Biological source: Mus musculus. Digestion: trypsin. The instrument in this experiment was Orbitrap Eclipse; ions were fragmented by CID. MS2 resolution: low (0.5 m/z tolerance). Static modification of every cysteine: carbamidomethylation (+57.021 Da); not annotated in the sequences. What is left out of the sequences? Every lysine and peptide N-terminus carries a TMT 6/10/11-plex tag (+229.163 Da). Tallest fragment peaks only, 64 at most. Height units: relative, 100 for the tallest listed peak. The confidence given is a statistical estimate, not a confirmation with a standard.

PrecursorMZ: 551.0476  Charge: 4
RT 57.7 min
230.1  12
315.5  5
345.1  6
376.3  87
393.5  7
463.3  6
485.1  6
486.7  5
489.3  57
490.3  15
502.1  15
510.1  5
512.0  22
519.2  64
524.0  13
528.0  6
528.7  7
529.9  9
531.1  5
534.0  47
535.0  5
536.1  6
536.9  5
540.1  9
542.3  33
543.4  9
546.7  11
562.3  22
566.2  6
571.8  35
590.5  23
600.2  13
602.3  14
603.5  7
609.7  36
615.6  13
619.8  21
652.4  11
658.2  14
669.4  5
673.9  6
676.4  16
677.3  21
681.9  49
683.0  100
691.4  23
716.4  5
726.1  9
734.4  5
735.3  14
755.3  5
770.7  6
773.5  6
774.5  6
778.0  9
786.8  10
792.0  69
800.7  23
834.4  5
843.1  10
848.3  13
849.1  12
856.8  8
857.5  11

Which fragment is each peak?
y1 +K = 376.3; y2 +L = 489.3; y8^2 = 590.5; y11^2 +NYD = 786.8; y13^3 +RE = 619.8; b1 +D = 345.1; b11^2 = 800.7; b11^3 = 534.0; b12^2 +L = 856.8; b12^3 = 571.8; b6^2 or y7^2 = 512.0; y3 or a3 = 602.3; parent-H2O^4 = 546.7; y2 isotope = 490.3

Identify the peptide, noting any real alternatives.
DRENYDRGYSNLLK, near certain, 99%